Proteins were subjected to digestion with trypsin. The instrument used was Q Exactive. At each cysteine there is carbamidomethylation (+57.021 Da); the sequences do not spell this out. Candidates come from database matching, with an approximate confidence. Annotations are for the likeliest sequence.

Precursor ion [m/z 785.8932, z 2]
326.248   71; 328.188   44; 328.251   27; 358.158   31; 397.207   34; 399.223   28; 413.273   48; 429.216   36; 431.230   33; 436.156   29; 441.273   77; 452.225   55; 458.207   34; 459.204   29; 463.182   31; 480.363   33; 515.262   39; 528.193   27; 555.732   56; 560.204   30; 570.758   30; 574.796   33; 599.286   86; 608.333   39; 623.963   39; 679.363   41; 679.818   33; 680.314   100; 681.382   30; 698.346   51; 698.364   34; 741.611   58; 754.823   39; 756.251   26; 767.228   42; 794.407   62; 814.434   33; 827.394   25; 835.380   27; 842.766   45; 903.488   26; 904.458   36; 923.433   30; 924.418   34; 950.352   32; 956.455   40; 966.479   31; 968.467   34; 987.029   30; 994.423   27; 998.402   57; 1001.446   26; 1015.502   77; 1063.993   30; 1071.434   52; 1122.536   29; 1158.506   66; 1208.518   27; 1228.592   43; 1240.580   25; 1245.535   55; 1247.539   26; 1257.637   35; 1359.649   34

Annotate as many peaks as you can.
599.286: y5, 326.248: b3, 1158.506: y10, 452.225: y4, 1245.535: y11, 413.273: b4, 956.455: y8, 698.364: y6, 679.818: y12²⁺, 358.158: EEV internal, 570.758: y10-H2O²⁺, 827.394: y7

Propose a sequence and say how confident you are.
LVLSSDEEVFGGYR (prob. 0.98)

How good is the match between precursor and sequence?
Theory gives m/z 785.8910; the error is then +2.8 ppm.

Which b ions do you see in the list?
b3 and b4.

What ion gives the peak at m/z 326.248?
Ion: b3. m/z: 326.248. Corresponds to the first 3 residues (LVL), charge 1+.